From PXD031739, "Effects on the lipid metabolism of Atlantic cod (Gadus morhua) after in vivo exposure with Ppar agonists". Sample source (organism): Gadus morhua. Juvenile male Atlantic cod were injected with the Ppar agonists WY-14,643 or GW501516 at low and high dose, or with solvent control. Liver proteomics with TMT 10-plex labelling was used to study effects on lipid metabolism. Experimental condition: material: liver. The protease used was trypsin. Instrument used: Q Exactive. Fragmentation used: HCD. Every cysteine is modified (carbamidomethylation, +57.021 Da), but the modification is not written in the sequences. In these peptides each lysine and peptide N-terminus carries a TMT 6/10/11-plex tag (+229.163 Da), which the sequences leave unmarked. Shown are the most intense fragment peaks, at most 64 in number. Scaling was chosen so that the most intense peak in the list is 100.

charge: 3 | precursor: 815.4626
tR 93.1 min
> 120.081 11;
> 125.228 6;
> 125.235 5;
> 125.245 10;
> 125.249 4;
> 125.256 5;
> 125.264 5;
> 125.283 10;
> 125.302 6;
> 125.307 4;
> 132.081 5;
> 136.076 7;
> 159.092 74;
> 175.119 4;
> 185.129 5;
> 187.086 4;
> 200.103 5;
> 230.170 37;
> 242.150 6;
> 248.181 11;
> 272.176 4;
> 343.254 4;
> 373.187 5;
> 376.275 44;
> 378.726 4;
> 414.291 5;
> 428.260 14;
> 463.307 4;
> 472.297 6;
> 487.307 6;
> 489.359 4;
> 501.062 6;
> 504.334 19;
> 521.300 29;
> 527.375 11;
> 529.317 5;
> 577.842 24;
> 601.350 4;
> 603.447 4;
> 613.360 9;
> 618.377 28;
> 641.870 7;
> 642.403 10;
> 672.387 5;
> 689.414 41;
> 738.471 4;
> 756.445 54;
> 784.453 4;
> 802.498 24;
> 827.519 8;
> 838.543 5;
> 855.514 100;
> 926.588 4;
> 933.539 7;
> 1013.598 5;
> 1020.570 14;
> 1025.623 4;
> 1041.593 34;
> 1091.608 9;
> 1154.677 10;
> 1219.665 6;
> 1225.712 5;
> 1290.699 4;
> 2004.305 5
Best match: LEGLNVWLAGAASMLANQK (prob. 99%)
Modifications: only the fixed ones | Precursor error: -0.1 ppm | Share of listed intensity explained: 70% | Bonds covered: 17 of 18 | Stretches of unproven order: G10-A11
Annotation: y1 (376.275) | y2 (504.334) | y3 (618.377) | y4 (689.414) | y5 (802.498) | y6 (933.539) | y7 (1020.570) | y8 (1091.608) | y10 (1219.665) | y11 (1290.699) | b1 (343.254) | b2 (472.297) | b3 (529.317) | b4 (642.403) | b5 (756.445) | b6 (855.514) | b7 (1041.593) | b8 (1154.677) | b9 (1225.712) | y2-NH3 (487.307) | y3-NH3 (601.350) | y4-NH3 (672.387) | a6 (827.519) | a7 (1013.598) | int LA (185.129) | int AGA (200.103) | int LAG (242.150) | W immonium (159.092) | cleaved tag (230.170)